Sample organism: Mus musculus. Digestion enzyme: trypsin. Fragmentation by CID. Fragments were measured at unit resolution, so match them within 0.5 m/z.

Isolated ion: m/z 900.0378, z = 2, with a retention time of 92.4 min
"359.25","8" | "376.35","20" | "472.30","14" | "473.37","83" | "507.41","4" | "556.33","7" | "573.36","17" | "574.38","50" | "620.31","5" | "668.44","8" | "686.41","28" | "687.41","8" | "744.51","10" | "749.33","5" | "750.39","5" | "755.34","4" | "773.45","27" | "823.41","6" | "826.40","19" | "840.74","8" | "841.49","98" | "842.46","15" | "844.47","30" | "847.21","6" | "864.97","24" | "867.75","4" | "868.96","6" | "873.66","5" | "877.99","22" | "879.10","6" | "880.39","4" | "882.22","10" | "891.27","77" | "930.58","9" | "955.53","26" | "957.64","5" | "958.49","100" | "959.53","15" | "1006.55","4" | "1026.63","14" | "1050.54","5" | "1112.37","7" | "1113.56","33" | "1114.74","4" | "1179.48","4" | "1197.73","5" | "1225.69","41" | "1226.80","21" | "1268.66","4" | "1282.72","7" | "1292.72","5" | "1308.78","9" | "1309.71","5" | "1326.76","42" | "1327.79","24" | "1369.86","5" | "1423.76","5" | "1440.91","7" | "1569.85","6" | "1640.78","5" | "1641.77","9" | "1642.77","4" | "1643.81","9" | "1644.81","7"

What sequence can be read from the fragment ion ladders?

The 2+ precursor ion, m/z 900.0378, has neutral mass 1798.061 Da.

y series from the C-terminal end, starting value H2O + H+ (19.018):
y1 376.35: +357.33 = K(+229.16)
y2 473.37: +97.02 = P
y3 574.38: +101.01 = T
y5 744.51: +170.13 = perhaps A + V, or G + L/I (order unknown)
y6 841.49: +96.98 = P
y7 955.53: +114.04 = N
y8 1026.63: +71.10 = A
y9 1113.56: +86.93 = S
y11 1327.79: +214.23 = perhaps D + V, or L/I + T (order unknown)
y12 1440.91: +113.12 = L/I
Gap between the last y ion and the whole peptide (MH+): 358.16 = E with the terminal +229.16

From a start of one proton (1.007), the b ions read from the N-terminal end:
b2 472.30: +471.29 = perhaps E + L/I, or N + Q, after taking off the terminal +229.16 (order unknown)
b3 573.36: +101.06 = T
b4 686.41: +113.05 = L/I
b5 773.45: +87.04 = S
b6 844.47: +71.02 = A
b7 958.49: +114.02 = N
b(n) 1225.69: +267.20 = an unread stretch
b(n) 1326.76: +101.07 = T
b(n) 1423.76: +97.00 = P
Difference between MH+ less water and the last b ion: 357.30 = K(+229.16)

Partial sequence: (+229.16)-ELTLSANP[170.13]TPK(+229.16). Read L as L or I.

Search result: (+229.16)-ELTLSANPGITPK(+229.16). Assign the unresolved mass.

Gap 170.13 -> GI (170.106)
Its calculated mass is 1798.061 Da, and the precursor gives 1798.061.

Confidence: 0.99
Fragment assignments:
* 376.35 = y1
* 473.37 = y2
* 574.38 = y3
* 744.51 = y5
* 841.49 = y6
* 955.53 = y7
* 1026.63 = y8
* 1113.56 = y9
* 1327.79 = y11
* 1440.91 = y12
* 472.30 = b2
* 573.36 = b3
* 686.41 = b4
* 773.45 = b5
* 844.47 = b6
* 958.49 = b7
* 1225.69 = b10
* 1326.76 = b11
* 1423.76 = b12
* 668.44 = b4-H2O
* 755.34 = b5-H2O
* 826.40 = b6-H2O
* 1308.78 = b11-H2O
* 930.58 = a7
* 1197.73 = a10
* 891.27 = precursor-H2O^2
* 842.46 = y6 13C
* 959.53 = b7 13C
* 1114.74 = y9 13C